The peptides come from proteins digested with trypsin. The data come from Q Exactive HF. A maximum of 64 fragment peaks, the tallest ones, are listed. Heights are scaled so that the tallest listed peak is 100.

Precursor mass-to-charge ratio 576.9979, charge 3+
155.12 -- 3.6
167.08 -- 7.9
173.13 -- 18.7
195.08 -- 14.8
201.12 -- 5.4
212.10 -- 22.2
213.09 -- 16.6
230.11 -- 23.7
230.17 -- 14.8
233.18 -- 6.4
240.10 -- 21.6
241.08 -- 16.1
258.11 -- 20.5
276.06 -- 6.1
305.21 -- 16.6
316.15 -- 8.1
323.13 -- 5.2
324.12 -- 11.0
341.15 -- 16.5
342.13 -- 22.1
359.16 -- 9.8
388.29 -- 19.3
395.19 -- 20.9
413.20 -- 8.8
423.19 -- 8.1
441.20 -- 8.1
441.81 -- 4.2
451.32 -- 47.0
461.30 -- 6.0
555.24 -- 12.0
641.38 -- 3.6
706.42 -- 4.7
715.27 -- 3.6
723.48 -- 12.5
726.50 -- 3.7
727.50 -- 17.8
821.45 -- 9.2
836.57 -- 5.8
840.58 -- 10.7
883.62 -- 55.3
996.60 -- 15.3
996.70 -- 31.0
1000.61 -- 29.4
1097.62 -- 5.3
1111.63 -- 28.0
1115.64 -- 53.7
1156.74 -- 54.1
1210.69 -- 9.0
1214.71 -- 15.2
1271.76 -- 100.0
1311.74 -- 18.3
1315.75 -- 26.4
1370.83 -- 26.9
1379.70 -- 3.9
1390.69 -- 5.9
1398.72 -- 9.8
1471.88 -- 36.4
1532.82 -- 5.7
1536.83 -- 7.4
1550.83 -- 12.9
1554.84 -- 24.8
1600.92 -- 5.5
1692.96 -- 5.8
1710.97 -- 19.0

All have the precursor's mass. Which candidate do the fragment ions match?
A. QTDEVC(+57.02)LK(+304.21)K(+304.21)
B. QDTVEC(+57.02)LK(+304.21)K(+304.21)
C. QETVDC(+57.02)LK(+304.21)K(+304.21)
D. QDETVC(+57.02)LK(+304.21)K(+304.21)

Option C.

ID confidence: almost certain
What each peak is:
int. TV-CO: 173.13
int. TV: 201.12
a2: 230.11
b2-H2O: 240.10
b2-NH3: 241.08
b2: 258.11
int. DC(+57.02): 276.06
whole tag: 305.21
int. TVD: 316.15
b3-H2O: 341.15
b3-NH3: 342.13
b3: 359.16
b4-NH3: 441.20
y1: 451.32
b5-H2O: 555.24
int. C(+57.02)LK(+304.21): 706.42
b6-H2O: 715.27
int. DC(+57.02)LK(+304.21): 821.45
y2: 883.62
y3: 996.70
y4: 1156.74
y5: 1271.76
y6: 1370.83
y7: 1471.88
y8: 1600.92